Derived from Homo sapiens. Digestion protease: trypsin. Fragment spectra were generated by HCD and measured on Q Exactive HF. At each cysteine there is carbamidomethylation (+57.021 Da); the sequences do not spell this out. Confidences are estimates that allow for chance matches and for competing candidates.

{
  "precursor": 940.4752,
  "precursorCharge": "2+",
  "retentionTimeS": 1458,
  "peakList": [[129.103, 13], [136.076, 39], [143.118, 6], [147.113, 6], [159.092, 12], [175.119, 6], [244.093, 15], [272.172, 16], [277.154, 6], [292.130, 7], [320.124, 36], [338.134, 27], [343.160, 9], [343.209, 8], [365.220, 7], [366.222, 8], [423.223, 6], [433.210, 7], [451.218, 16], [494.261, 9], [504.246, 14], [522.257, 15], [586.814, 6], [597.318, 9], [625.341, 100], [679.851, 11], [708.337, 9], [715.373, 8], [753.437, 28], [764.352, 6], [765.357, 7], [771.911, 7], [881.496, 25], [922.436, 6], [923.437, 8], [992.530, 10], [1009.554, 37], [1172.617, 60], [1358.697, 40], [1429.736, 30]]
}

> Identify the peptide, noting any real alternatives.
SSYLAWYQQKPGQAPR (99%)

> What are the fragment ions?
Y immonium	136.076
W immonium	159.092
y1	175.119
y2	272.172
internal-YL	277.154
internal-YQ	292.130
b3-H2O	320.124
b3	338.134
y3	343.209
a4	423.223
b4-H2O	433.210
b4	451.218
a5	494.261
b5-H2O	504.246
b5	522.257
y10 2+	586.814
y6	625.341
y11 2+	679.851
b6	708.337
y12 2+	715.373
y7	753.437
y13 2+	771.911
y8	881.496
y9-NH3	992.530
y9	1009.554
y10	1172.617
y11	1358.697
y12	1429.736